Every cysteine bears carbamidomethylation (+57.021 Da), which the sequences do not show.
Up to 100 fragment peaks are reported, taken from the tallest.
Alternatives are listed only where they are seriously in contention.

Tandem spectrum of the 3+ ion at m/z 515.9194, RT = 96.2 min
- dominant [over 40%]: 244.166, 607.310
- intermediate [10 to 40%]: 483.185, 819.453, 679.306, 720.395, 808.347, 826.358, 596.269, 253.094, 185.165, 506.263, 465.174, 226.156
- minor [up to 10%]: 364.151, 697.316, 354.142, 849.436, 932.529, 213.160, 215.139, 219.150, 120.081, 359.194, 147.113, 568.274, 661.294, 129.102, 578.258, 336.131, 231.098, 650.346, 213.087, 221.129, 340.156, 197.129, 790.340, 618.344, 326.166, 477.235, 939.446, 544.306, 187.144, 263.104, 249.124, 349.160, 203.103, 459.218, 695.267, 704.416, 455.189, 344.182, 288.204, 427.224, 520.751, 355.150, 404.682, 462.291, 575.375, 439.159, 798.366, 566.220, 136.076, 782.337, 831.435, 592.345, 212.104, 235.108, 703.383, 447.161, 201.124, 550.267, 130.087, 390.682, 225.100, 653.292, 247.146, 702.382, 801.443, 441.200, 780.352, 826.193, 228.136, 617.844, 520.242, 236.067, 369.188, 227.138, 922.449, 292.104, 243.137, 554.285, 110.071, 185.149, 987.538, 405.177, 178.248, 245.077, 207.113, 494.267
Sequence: DHTEITEITFDPK
Chance of being right: 99%
Elemental formula: C68H104N16O25 | Calculated mass: 1544.7359 Da | Precursor mass error: +0.3 ppm | Explained intensity: 76% | Backbone bonds with an ion: 11 of 12 | From protein: peptide-methionine (S)-S-oxide reductase (msra-1, O02089) | Protein positions: 48-60 | Species: Caenorhabditis elegans | Neutral mass: 1544.736 Da | Order not fixed by the main ion series: D1-H2
Fragment ions:
110.071,H immonium
120.081,F immonium
129.102,y1-H2O
130.087,y1-NH3
147.113,y1
187.144,internal IT-CO
197.129,internal IT-H2O
203.103,internal TE-CO
213.087,internal DP
215.139,internal IT
221.129,internal TF-CO
225.100,a2
226.156,y2-H2O
227.138,y2-NH3
231.098,internal TE
235.108,internal FD-CO
244.166,y2
249.124,internal TF
253.094,b2
263.104,internal FD
336.131,b3-H2O
340.156,b6-H2O²⁺
344.182,internal TEI
349.160,b6²⁺
354.142,b3
359.194,y3
364.151,internal TFD
404.682,b7-H2O²⁺
455.189,a4
465.174,b4-H2O
477.235,internal ITFD
483.185,b4
506.263,y4
520.751,b9²⁺
568.274,a5
578.258,b5-H2O
596.269,b5
607.310,y5
679.306,b6-H2O
697.316,b6
702.382,y6-H2O
720.395,y6
798.366,a7
808.347,b7-H2O
826.358,b7
831.435,y7-H2O
849.436,y7
939.446,b8

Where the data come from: The material is from Caenorhabditis elegans. Sample conditions: material: whole body; genotype: wild type; treatment: Escherichia coli OP50 (control); time: 12 h post L4 (young adult); medium: peptone-free medium plates. The peptides come from proteins digested with trypsin. Acquired on Orbitrap Fusion Lumos with HCD.